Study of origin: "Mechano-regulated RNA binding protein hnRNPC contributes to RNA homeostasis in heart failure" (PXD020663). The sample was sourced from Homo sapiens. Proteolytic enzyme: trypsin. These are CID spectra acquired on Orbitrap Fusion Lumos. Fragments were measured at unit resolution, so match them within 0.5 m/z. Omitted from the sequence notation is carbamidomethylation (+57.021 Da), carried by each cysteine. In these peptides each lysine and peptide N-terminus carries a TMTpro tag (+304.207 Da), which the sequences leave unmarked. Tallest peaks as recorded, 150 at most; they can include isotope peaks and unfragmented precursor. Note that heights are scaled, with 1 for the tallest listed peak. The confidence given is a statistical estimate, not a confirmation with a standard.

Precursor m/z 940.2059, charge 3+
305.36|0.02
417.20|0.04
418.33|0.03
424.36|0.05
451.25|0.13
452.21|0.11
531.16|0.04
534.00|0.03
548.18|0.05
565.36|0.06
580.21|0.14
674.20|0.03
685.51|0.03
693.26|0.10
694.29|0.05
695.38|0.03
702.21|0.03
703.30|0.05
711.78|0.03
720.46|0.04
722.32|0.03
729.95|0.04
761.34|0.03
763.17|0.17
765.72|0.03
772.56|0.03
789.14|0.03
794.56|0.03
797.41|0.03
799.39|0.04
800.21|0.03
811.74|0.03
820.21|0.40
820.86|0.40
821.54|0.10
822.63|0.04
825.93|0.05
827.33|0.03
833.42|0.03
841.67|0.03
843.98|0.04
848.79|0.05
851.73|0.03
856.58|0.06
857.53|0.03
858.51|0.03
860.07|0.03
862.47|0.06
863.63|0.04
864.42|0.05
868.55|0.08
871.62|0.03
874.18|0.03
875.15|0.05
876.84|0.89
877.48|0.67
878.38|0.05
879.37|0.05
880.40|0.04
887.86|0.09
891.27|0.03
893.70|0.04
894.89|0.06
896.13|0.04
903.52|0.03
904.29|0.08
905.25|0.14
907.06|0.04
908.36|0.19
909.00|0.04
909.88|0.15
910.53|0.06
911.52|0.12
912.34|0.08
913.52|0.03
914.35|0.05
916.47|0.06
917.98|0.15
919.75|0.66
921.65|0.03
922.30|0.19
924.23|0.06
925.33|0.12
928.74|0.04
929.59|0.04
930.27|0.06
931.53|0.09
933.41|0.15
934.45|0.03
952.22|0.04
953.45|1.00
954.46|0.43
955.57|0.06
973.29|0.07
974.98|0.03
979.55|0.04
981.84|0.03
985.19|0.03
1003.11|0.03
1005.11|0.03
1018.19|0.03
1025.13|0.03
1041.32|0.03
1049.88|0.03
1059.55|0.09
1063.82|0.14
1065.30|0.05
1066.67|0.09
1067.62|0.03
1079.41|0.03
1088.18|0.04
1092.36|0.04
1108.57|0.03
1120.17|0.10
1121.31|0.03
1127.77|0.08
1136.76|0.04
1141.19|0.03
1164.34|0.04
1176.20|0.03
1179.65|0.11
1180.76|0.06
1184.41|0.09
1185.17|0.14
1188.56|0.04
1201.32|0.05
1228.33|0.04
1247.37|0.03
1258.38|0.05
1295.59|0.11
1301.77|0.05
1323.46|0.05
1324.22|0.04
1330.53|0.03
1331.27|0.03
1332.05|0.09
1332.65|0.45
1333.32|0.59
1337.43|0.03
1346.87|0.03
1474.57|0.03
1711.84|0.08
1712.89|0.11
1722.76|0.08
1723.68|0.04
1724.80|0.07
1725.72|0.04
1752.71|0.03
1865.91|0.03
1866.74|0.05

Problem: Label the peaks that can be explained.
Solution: 953.45 [y(5)]; 876.84 [b(9)++]; 919.75 [y(10)-H2O++]; 954.46 [y(5) M+1]; 820.86 [b(8)++]; 763.17 [b(7)++]; 933.41 [b(10)++]; 580.21 [y(2)]; 1063.82 [b(12)++]; 451.25 [y(1)]; 1179.65 [y(7)]; 693.26 [y(3)]; 1120.17 [b(13)++]; 1059.55 [y(12)++]; 1184.41 [y(14)++ or b(14)++]; 1066.67 [y(6)]; 862.47 [b(4)]; 1180.76 [y(7) M+1]; 565.36 [b(2)]; 856.58 [y(4)]; 694.29 [y(3) M+1]; 863.63 [b(4) M+1]; 1092.36 [b(6)]; 1067.62 [y(6) M+1]; 857.53 [y(4) M+1]; 702.21 [b(3)]; 1865.91 [b(10)]

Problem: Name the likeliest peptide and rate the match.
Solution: FLHCTEKDLIPYLEK (firm, 99%)

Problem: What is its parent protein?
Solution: U5 small nuclear ribonucleoprotein 200 kDa helicase (SNRNP200, O75643), residues 1589 to 1603.

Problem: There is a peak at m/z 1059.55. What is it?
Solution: At m/z 1059.55: y(12)++, corresponding to the last 12 residues (CTEKDLIPYLEK), charge 2+.

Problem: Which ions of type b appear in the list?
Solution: b2, b3, b4, b6, b7, b8, b9, b10, b12 and b13.

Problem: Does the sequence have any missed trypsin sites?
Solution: 1 missed, following K7.